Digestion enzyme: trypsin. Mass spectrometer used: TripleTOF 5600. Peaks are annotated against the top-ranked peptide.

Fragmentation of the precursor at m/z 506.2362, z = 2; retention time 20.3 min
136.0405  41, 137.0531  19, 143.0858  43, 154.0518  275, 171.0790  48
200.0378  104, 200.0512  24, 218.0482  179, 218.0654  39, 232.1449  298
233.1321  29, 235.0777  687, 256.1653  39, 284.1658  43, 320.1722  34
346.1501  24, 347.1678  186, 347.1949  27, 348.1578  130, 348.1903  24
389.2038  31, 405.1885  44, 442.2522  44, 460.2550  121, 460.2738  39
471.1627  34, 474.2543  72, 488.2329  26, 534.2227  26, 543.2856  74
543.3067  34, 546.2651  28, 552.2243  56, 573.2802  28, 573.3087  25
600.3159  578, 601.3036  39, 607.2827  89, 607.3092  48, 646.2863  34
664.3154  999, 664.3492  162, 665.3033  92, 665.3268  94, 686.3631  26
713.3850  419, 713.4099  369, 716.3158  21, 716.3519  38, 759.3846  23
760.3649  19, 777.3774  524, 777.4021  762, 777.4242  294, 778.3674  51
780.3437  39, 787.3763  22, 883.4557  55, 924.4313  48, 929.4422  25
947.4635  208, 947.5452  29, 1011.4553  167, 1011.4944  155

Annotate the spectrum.
y2 = 232.14; y3 = 347.17; y4 = 460.26; y5 = 607.28; y6 = 664.32; y7 = 777.40; y7 2+ = 389.20; y8 = 924.43; b2 = 235.08; b3 = 348.16; b4 = 405.19; b5 = 552.22; b6 = 665.30; b7 = 780.34; y4-H2O = 442.25; y6-CH4SO = 600.32; y6-H2O = 646.29; y7-CH4SO = 713.41; y7-H2O = 759.38; y7-NH3 = 760.36; b2-CH4SO = 171.08; b3-CH4SO = 284.17; b5-H2O = 534.22; b6-CH4SO = 601.30; a3 = 320.17; y6 isotope = 665.33

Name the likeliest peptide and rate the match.
SM[Oxidation]IGM[Oxidation]IDGR
Chance of being right: 99%

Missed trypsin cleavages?
No site was missed.

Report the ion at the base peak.
m/z: 664.3154 | Ion: y6 | Description: the last 6 residues (GMIDGR), charge 1+

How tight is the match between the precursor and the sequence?
Taking 506.2335 as the calculated m/z, the error equals +5.3 ppm.

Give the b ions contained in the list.
b2, b3, b4, b5, b6 and b7.